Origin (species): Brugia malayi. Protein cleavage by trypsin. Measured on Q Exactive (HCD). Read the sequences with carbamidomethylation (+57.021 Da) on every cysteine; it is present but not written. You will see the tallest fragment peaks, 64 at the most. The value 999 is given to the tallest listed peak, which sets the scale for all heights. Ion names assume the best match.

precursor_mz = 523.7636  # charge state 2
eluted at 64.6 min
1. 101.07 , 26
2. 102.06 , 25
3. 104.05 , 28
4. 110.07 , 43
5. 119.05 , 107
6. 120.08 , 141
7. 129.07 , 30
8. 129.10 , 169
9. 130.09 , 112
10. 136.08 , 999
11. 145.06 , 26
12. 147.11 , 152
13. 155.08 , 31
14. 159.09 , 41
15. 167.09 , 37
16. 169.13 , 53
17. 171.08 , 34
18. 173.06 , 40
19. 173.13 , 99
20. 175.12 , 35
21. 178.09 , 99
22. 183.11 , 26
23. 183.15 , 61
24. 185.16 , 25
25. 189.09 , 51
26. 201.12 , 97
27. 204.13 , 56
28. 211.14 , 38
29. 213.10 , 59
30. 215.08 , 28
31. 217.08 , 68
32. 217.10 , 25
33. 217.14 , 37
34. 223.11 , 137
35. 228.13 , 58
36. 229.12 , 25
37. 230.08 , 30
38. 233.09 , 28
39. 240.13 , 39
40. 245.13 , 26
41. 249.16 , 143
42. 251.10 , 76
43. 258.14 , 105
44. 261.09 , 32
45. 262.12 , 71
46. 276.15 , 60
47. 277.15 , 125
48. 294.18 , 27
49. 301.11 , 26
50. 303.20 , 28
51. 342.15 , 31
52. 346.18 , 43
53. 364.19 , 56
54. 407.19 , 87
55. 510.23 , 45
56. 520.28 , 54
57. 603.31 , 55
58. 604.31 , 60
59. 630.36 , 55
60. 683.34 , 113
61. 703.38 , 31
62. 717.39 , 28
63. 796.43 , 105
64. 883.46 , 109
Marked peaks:
147.11 y1
276.15 y2
407.19 y3
520.28 y4
683.34 y5
796.43 y6
883.46 y7
251.10 b2
364.19 b3
129.10 y1-H2O
130.09 y1-NH3
258.14 y2-H2O
233.09 b2-H2O
346.18 b3-H2O
223.11 a2
173.13 internal SI-CO
183.11 internal SI-H2O
201.12 internal SI
217.14 internal LM-CO
245.13 internal LM
249.16 internal IY-CO
261.09 internal ME
277.15 internal IY
102.06 E immonium
104.05 M immonium
136.08 Y immonium
Best candidate: YSIYLMEK
ID confidence: firm, 99%
Molecular formula: C49H75N9O14S
Calculated mass: 1045.5154 Da
Mass error: -2.6 ppm